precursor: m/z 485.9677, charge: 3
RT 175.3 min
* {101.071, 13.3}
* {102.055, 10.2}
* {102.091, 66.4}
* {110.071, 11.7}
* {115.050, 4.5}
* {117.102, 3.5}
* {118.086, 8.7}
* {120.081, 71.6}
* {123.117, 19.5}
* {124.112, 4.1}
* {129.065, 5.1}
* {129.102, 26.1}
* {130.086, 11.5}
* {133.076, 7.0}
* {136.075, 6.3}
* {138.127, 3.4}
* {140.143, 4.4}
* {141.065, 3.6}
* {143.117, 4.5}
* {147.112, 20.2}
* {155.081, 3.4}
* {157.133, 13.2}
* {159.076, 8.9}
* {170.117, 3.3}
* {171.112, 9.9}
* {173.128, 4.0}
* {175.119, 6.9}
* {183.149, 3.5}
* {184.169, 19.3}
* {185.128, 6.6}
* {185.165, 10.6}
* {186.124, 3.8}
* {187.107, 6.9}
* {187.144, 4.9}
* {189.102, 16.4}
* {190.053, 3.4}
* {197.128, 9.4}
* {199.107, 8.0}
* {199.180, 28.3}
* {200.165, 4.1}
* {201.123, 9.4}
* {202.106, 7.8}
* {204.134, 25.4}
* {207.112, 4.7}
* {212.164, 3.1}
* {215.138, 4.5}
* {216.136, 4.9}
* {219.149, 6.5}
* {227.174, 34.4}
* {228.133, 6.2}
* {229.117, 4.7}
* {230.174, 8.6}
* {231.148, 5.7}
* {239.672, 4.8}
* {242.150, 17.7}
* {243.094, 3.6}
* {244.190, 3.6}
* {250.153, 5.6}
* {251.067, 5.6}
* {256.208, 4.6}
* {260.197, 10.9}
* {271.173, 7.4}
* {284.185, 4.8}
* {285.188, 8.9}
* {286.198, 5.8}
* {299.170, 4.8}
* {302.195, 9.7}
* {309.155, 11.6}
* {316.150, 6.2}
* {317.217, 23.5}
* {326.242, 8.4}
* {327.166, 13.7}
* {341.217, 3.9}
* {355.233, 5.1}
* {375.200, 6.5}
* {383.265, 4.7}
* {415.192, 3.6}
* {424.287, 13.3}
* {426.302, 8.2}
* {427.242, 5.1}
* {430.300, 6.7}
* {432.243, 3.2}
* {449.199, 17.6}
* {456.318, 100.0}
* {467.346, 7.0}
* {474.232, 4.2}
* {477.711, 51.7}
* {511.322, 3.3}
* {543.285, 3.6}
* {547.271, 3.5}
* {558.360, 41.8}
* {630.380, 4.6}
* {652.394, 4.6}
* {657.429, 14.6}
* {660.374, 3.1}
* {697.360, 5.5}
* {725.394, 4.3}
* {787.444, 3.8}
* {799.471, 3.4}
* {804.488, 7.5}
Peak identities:
  101.071 imm. Q
  120.081 imm. F
  129.102 y1-H2O
  130.086 y1-NH3
  147.112 y1
  186.124 y2-H2O
  187.107 y2-NH3
  199.180 a2
  204.134 y2
  227.174 b2
  228.133 int VGA
  242.150 int GAI
  271.173 y6-NH3++
  309.155 int PTQ-H2O
  317.217 y3
  326.242 b3
  327.166 int PTQ
  341.217 int VGAI
  355.233 int GAII
  375.200 int QFV
  430.300 y4
  474.232 int PTQF
  558.360 y6
  652.394 b6
  657.429 y7
  799.471 b7
  804.488 y8
Best candidate: LLVPTQFVGAIIGK
Probability correct: 0.60
Other candidates: ILVPTQFVGAIIGK (prob. 0.40)
I/L variants: identical fragment masses.
Measured neutral mass: 1454.881 Da

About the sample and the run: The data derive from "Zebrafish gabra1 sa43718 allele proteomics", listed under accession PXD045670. Taxonomy: Danio rerio. Conditions of this sample: material: whole brain homogenate. Digested with trypsin. The experiment used Q Exactive as its mass spectrometer.